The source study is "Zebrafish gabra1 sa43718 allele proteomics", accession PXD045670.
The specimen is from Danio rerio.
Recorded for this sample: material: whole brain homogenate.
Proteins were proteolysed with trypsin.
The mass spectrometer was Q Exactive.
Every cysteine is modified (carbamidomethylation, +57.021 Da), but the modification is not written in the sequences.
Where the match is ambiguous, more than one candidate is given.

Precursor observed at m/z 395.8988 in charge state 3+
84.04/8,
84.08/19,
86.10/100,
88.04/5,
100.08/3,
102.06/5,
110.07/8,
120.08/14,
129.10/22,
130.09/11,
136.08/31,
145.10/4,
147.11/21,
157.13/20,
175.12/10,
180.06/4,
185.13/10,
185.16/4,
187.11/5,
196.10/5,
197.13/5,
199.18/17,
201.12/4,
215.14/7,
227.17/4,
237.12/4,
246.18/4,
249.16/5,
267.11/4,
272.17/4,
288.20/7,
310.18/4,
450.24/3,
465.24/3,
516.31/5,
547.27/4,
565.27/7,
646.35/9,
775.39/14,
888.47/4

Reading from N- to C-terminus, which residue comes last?
K, that is, lysine.

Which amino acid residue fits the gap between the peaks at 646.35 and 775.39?
Peak-to-peak difference 129.04; matches glutamate (E), residue mass 129.04.

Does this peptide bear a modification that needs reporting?
No modifications to list.

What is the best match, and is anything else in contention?
ILAIEVDREK (confident, 99%)

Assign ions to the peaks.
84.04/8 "immonium E-H2O",
84.08/19 "immonium K-NH3",
86.10/100 "immonium L/I",
88.04/5 "immonium D",
100.08/3 "none",
102.06/5 "immonium E",
110.07/8 "none",
120.08/14 "none",
129.10/22 "y1-H2O",
130.09/11 "y1-NH3",
136.08/31 "none",
145.10/4 "none",
147.11/21 "y1",
157.13/20 "internal LA-CO",
175.12/10 "none",
180.06/4 "none",
185.13/10 "internal LA",
185.16/4 "none",
187.11/5 "none",
196.10/5 "none",
197.13/5 "none",
199.18/17 "a2",
201.12/4 "none",
215.14/7 "none",
227.17/4 "b2",
237.12/4 "none",
246.18/4 "none",
249.16/5 "none",
267.11/4 "none",
272.17/4 "none",
288.20/7 "none",
310.18/4 "none",
450.24/3 "none",
465.24/3 "none",
516.31/5 "none",
547.27/4 "none",
565.27/7 "none",
646.35/9 "y5",
775.39/14 "y6",
888.47/4 "none"

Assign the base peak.
The peak at m/z 86.10 is assigned to immonium L/I, which represents the immonium ion of leucine or isoleucine.

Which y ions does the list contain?
y1, y5 and y6.